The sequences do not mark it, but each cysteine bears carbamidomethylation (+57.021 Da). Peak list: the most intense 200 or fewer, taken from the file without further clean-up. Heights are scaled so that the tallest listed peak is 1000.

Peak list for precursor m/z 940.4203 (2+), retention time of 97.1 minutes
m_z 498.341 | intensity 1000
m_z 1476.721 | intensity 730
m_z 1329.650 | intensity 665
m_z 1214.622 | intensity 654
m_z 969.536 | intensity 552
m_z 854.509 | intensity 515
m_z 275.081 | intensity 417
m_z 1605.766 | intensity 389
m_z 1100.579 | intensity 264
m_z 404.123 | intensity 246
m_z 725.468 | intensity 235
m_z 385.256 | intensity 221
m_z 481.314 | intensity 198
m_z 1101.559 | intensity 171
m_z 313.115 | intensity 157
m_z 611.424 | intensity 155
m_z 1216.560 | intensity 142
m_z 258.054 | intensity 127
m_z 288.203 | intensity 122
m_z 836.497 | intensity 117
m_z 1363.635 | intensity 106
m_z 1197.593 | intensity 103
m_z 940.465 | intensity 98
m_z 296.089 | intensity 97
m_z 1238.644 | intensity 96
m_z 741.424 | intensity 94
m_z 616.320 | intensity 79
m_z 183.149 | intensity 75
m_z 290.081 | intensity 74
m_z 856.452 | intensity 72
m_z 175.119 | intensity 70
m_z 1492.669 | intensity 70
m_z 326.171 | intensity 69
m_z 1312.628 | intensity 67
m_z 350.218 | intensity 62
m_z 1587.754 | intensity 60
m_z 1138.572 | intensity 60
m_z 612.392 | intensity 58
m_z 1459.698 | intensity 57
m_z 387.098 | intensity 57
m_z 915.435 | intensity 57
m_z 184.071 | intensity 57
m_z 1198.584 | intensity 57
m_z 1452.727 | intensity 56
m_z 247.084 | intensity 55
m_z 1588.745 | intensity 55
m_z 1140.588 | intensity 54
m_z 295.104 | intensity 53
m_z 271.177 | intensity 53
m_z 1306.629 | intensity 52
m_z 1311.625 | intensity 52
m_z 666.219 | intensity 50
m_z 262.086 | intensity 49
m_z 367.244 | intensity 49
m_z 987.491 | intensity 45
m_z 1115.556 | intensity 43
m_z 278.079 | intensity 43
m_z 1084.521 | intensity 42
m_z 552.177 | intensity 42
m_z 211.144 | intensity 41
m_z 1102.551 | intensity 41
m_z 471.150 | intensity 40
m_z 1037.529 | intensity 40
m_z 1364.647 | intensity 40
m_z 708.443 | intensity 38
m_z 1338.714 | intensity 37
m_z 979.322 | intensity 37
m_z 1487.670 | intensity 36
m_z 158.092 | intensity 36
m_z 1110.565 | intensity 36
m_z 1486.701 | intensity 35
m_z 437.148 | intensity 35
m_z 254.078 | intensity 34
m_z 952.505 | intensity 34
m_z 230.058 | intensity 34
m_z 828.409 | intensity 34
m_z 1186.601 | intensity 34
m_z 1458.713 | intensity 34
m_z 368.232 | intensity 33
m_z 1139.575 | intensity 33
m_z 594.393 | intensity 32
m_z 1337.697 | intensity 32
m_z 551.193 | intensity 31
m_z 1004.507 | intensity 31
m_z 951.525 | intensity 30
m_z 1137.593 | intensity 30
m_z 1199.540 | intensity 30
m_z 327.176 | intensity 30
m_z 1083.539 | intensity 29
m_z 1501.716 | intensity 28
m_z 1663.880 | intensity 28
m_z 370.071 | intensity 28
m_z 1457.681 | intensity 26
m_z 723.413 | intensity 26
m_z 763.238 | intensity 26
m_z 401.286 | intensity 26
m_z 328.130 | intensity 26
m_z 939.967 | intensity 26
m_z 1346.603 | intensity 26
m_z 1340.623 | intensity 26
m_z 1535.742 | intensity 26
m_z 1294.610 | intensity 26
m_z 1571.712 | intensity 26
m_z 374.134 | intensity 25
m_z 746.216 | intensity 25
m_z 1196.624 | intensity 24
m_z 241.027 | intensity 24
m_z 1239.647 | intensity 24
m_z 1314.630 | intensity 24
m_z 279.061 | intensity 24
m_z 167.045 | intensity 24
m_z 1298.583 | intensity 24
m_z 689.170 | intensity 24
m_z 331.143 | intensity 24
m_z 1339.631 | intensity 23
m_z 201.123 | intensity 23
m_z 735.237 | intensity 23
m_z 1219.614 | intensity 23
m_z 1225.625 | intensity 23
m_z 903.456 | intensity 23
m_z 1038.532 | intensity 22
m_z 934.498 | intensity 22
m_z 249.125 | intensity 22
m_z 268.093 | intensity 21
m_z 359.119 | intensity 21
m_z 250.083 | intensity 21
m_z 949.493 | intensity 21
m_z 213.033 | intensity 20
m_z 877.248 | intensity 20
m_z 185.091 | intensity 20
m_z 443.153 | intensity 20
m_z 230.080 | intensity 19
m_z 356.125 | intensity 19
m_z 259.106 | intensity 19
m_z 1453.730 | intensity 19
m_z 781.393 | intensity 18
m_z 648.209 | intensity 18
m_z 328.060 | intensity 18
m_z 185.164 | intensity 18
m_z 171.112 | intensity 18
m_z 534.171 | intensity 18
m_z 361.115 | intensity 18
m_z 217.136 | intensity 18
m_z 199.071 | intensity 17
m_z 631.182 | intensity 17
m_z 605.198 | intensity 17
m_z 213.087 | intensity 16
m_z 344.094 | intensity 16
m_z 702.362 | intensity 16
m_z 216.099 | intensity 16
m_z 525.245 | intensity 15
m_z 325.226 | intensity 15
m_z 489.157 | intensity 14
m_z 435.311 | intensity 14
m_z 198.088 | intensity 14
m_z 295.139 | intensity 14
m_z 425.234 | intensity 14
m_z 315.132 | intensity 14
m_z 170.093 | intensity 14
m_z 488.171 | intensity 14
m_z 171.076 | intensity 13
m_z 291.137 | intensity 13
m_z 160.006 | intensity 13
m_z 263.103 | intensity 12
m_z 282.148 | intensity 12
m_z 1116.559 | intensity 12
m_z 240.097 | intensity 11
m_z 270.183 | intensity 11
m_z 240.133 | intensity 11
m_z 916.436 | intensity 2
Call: NCEFDNMDENLPIRI (99%)
Elemental formula: C78H122N22O28S2
Monoisotopic mass: 1878.8240 Da
Share of listed intensity explained: 63%
Cleavages seen: 12 of 14
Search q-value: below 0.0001
Neutral mass: 1878.826 Da
Residues whose order the peaks leave open: N1-C2, R14-I15
Assignments:
y4 498.341
y12 1476.721
y11 1329.650
y10 1214.622
y8 969.536
y7 854.509
b2 275.081
y13 1605.766
y9 1100.579
b3 404.123
y6 725.468
y4-NH3 481.314
y5 611.424
b2-NH3 258.054
y2 288.203
y7-H2O 836.497
y10-NH3 1197.593
internal-LP-CO 183.149
internal-CE 290.081
y11-NH3 1312.628
y13-H2O 1587.754
y12-NH3 1459.698
b3-NH3 387.098
a2 247.084
y13-H2O isotope 1588.745
y2-NH3 271.177
b5 666.219
internal-CE-CO 262.086
internal-PIR 367.244
internal-CEFD 552.177
internal-LP 211.144
y6-NH3 708.443
internal-CEF 437.148
y8-NH3 952.505
y12-H2O 1458.713
y5-NH3 594.393
b4 551.193
y8-H2O 951.525
b6-NH3 763.238
y3 401.286
internal-DEN 359.119
b5-H2O 648.209
b4-NH3 534.171
internal-DNM 361.115
internal-FD 263.103

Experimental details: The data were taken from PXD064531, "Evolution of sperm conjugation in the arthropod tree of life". Sample conditions: organism: Cuerna striata; material: spermatostyles (pooled from several males); extract: SDS-PAGE gel slice, in-gel tryptic digest; fraction: gel slice 4. The proteins had been digested by trypsin. Instrument for these spectra: Orbitrap Fusion Lumos.